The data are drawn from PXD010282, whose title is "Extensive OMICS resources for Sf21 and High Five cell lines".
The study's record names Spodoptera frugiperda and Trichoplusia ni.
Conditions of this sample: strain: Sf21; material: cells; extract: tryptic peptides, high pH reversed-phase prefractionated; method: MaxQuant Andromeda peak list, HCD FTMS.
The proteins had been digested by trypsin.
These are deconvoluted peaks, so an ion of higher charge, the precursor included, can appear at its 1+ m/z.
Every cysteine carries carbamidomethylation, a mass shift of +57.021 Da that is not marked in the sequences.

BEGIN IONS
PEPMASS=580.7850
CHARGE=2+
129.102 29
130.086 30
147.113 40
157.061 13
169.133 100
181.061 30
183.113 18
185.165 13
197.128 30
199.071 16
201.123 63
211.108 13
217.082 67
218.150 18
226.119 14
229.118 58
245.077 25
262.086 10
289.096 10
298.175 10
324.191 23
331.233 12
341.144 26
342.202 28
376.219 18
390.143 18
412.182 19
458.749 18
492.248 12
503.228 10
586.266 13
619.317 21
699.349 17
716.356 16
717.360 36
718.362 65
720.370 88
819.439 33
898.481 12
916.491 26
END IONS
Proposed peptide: DEPVTCQLAK
Probability correct: 99%
Modified residues: only the fixed ones | Monoisotopic mass: 1159.5543 Da | Mass error: +1.0 ppm | Observed mass: 1159.555 Da
Annotation: 129.102: y1-H2O; 130.086: y1-NH3; 147.113: y1; 169.133: int PV-CO; 197.128: int PV; 201.123: y2-NH3; 217.082: a2; 218.150: y2; 245.077: b2; 262.086: int TC; 289.096: int CQ; 298.175: int PVT; 331.233: y3; 390.143: int TCQ; 458.749: y8²⁺; 503.228: int TCQL; 586.266: int PVTCQ; 619.317: y5; 699.349: int PVTCQL; 720.370: y6; 819.439: y7; 898.481: y8-H2O; 916.491: y8